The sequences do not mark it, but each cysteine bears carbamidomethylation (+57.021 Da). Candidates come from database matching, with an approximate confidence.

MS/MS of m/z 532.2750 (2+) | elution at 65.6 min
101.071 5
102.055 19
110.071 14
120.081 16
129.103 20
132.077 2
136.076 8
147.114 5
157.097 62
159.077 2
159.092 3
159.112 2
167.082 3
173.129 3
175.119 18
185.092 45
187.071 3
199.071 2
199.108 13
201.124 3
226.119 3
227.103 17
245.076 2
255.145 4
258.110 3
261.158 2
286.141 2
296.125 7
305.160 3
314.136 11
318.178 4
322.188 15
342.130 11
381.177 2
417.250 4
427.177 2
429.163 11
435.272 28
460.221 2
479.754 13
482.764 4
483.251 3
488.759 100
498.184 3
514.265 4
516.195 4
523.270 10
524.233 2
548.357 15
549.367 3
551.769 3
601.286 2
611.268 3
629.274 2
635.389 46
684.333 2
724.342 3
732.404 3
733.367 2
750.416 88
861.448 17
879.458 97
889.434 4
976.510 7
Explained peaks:
immonium E 102.055
immonium F 120.081
a2 157.097
b2-H2O 167.082
SI-CO internal 173.129
y1 175.119
b2 185.092
PE-CO internal 199.108
SI internal 201.124
PE internal 227.103
ED internal 245.076
IF internal 261.158
a3 286.141
b3-H2O 296.125
y2-NH3 305.160
b3 314.136
y2 322.188
PED internal 342.130
b4 429.163
y3 435.272
y8-H2O^2 479.754
y8^2 488.759
b5-H2O 498.184
b5 516.195
p-H2O^2 523.270
y4 548.357
a6 601.286
b6-H2O 611.268
b6 629.274
y5 635.389
y6-H2O 732.404
y6 750.416
y7-H2O 861.448
y7 879.458
b8 889.434
y8 976.510
Candidate sequences: {"SPEDSIIFR": "firm"}
Modifications: none; Calculated monoisotopic mass: 1062.5346 Da; Error: +0.8 ppm; Bonds covered: 8 of 8; Precursor neutral mass: 1062.535 Da; Residues the ladder does not order: none

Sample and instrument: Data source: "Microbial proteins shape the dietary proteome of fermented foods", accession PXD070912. The protein sample was treated with trypsin for digestion. The mass spectrometer used was Orbitrap Exploris 480, with HCD as the fragmentation method.